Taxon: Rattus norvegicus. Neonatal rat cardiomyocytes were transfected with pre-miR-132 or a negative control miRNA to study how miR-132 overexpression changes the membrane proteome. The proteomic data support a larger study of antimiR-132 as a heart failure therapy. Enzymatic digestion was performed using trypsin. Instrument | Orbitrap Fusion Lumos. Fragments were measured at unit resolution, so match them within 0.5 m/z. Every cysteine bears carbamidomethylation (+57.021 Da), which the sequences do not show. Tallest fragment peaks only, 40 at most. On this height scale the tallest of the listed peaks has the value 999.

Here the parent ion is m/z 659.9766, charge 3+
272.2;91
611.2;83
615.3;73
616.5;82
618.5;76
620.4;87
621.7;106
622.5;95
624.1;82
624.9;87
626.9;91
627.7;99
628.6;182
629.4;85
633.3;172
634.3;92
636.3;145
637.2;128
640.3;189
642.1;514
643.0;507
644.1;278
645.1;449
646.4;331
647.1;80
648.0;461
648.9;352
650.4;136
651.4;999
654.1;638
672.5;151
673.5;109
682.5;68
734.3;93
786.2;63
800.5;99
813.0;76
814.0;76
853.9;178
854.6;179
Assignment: DSSKSQGSGLSSGGAGEGQGPK 90%
PTMs: none; Matched intensity: 15%; Precursor neutral mass: 1976.908 Da
Fragment assignments: y15²⁺ (645.1) | b6 (633.3) | y7 (672.5) | y9 (800.5) | b6 isotope (634.3) | b3-H2O (272.2) | b14²⁺ (618.5) | b16²⁺ (682.5)